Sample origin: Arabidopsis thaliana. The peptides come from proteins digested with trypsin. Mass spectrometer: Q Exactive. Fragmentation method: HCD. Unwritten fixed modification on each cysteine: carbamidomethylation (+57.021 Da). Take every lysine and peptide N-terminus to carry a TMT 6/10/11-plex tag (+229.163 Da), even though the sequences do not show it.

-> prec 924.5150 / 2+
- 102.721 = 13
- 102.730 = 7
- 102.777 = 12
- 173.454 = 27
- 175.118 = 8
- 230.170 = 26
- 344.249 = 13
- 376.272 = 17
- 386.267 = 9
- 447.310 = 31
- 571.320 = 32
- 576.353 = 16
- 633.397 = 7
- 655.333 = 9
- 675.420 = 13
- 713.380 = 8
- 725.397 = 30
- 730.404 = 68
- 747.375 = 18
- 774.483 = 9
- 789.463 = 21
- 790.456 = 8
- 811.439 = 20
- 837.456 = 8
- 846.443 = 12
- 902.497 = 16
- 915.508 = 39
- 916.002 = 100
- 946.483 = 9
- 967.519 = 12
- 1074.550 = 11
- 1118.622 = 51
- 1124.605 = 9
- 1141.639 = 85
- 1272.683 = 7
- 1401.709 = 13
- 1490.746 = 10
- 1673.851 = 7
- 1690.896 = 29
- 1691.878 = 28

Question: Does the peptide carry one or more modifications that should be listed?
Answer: No, none to report.

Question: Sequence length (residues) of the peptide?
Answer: Number of residues: 13.

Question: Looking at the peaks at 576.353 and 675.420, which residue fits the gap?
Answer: Peak-to-peak difference 99.067; matches valine (V), residue mass 99.068.

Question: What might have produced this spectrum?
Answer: RTQDGGTEVVEAK
Confidence: very high

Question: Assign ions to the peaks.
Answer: 230.170 -> cleaved tag, 376.272 -> y1, 386.267 -> b1, 447.310 -> y2, 576.353 -> y3, 675.420 -> y4, 713.380 -> b4-NH3, 730.404 -> b4, 774.483 -> y5, 915.508 -> p-H2O²⁺, 916.002 -> p-NH3²⁺, 1074.550 -> b8, 1118.622 -> y9, 1272.683 -> b10, 1401.709 -> b11

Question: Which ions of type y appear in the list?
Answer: y1, y2, y3, y4, y5 and y9.

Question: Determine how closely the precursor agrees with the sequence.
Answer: The theoretical m/z is 924.5150, which gives an error of 0.0 ppm.

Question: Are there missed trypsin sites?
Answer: 1, located after R1.

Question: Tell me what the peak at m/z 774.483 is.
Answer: The identity of the m/z 774.483 peak is y5: the last 5 residues (VVEAK), charge 1+.